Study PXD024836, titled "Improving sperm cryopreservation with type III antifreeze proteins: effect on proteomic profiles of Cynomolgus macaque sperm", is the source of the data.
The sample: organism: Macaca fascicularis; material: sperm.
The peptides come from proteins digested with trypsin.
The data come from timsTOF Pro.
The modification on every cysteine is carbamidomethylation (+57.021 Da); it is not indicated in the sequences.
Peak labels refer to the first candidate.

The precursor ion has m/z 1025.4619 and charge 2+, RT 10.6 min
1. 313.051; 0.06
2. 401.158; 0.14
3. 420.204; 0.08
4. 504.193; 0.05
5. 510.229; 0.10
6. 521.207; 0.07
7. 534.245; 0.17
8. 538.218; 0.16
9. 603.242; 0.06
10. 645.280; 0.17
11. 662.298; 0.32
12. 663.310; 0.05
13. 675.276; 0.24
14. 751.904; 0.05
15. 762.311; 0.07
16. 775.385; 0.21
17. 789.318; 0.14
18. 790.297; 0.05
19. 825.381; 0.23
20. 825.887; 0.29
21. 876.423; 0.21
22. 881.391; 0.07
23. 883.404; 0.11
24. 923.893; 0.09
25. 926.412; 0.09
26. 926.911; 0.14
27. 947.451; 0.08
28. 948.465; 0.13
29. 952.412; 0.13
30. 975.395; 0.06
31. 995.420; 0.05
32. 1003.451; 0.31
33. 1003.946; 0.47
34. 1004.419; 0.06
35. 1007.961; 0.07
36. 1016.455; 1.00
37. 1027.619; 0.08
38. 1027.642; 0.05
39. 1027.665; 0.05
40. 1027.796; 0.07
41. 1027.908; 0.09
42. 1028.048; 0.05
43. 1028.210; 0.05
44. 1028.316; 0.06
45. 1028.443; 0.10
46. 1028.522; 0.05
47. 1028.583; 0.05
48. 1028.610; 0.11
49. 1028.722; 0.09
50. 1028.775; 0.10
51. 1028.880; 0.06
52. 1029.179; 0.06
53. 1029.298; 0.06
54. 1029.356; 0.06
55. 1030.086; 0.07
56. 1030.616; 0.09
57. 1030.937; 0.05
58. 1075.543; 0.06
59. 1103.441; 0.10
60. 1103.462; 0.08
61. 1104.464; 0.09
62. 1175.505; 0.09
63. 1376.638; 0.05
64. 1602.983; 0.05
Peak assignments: {"y4": 420.204, "y5 +N": 534.245, "y6 +Q": 662.298, "y7 +L": 775.385, "y8 +T": 876.423, "y14 2+": 825.381, "y16 2+ +SD": 926.412, "b4": 401.158, "b5 +H": 538.218, "b6 +H": 675.276, "b7 +N": 789.318, "b8 +W": 975.395, "b9 +Q": 1103.462, "b16 2+": 923.893, "b17 2+ +G": 952.412, "y6-NH3": 645.280, "prec-H2O 2+": 1016.455, "y14 2+ 13C": 825.887, "y16 2+ 13C": 926.911, "b9 13C": 1104.464}
Hits: {"TPSDHHNWQATLQNESGK": "very strong, 99%"}
Share of listed intensity explained: 52%; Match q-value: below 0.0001; Precursor neutral mass: 2048.909 Da